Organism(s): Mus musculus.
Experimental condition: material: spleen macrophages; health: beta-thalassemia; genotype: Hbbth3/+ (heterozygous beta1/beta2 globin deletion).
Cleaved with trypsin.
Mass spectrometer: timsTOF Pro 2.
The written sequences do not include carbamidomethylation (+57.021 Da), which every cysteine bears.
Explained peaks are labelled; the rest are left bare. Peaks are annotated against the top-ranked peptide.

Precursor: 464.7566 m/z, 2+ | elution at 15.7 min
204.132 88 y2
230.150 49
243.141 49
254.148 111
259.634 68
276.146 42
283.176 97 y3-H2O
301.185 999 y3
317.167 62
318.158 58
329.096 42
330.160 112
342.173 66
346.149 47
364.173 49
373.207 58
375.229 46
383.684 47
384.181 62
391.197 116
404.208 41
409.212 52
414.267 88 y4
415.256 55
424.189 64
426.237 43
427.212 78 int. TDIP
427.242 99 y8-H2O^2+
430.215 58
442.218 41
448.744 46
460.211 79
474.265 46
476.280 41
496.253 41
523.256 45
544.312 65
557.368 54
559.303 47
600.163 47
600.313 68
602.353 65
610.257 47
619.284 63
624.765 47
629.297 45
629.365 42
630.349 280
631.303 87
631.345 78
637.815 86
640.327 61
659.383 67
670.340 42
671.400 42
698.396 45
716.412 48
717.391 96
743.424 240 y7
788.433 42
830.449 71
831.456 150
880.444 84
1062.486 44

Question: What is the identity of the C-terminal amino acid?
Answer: K = lysine.

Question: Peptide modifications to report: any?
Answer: Modifications to report: none.

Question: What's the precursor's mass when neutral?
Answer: Computed: 927.499 Da. Method: (m/z − 1.00728) × 2.

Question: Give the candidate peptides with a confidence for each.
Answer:
1) GQLTDIPGK (confidence 99%)

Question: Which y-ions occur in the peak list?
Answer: y2, y3, y4 and y7.